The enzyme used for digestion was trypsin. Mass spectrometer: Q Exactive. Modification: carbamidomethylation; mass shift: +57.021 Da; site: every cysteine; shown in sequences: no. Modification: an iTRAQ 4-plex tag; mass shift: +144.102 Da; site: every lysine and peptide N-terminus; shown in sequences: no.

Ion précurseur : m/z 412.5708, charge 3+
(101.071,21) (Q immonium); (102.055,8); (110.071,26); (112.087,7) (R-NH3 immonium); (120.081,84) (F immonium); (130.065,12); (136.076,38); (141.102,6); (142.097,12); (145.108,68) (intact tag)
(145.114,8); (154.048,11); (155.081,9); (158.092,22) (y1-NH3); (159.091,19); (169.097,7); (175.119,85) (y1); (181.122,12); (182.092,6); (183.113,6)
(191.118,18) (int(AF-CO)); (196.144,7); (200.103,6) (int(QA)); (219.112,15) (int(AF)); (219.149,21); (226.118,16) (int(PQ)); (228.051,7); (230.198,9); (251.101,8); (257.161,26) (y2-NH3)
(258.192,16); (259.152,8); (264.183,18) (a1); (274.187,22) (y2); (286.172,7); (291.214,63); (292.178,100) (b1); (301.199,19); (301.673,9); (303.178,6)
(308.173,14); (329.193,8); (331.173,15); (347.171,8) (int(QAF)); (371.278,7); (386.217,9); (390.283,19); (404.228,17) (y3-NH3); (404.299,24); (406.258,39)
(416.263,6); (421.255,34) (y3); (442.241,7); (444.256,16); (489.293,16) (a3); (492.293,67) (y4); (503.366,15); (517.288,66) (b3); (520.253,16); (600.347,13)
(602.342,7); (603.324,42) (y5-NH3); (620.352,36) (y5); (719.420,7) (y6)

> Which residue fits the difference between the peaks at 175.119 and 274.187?
Measured gap 99.068 versus residue mass 99.068: a match to valine (V).

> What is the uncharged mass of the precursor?
1234.691 Da. Working: subtract the proton mass 1.00728 from the m/z, then multiply by 3.

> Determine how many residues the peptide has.
9 amino acid residues.

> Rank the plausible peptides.
  FPQVQAFVR, probability 99%

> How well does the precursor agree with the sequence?
Taking 412.5721 as the calculated m/z, the error equals -3.1 ppm.

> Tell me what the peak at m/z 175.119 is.
Ion: y1. m/z: 175.119. Corresponds to the last residue (R), charge 1+.

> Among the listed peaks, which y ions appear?
y1, y2, y3, y4, y5 and y6.